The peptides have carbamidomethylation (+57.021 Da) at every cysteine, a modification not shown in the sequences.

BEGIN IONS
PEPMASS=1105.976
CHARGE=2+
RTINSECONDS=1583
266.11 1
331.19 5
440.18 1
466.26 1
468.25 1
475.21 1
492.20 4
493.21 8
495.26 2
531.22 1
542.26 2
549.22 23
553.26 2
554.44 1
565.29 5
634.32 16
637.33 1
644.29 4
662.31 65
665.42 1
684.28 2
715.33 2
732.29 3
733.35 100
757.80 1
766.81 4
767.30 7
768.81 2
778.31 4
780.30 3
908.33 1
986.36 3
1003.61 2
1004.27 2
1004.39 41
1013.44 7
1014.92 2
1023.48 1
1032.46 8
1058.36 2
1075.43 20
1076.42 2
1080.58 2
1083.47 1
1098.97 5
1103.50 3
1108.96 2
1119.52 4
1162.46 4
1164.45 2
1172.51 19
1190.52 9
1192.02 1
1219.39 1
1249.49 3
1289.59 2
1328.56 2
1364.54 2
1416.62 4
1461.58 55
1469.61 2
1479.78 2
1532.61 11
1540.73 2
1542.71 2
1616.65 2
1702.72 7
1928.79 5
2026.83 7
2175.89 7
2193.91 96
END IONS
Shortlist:
1) QGPPEGIAPDSSAPEGCDDSPK [99%]
Molecular formula: C90H139N25O38S
Calculated mass: 2209.9434 Da
Explained intensity: 61%
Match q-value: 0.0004
Observed mass: 2209.937 Da
Order taken from the database: Q1-G2, P4-E5, G6-I7, P14-E15, G16-K22
Identified fragments:
266.11	b3-NH3+
492.20	b5-NH3+
549.22	b6-NH3+
565.29	int. PPEGIA
662.31	b7-NH3+
733.35	b8-NH3+
757.80	y15-H2O++
766.81	y15++
778.31	y7+
1004.39	y9+
1013.44	y20++
1032.46	b11-NH3+
1075.43	y10+
1162.46	y11+
1190.52	b13-NH3+
1249.49	y12+
1364.54	y13+
1416.62	b15-NH3+
1461.58	y14+
1532.61	y15+
1702.72	y17+
1928.79	y19+

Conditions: The sample derives from Periconia digitata. Sample details: strain: Y3 (CNCM I-4278); material: mycelium. Enzyme: trypsin. Tandem mass spectra were obtained on timsTOF Pro.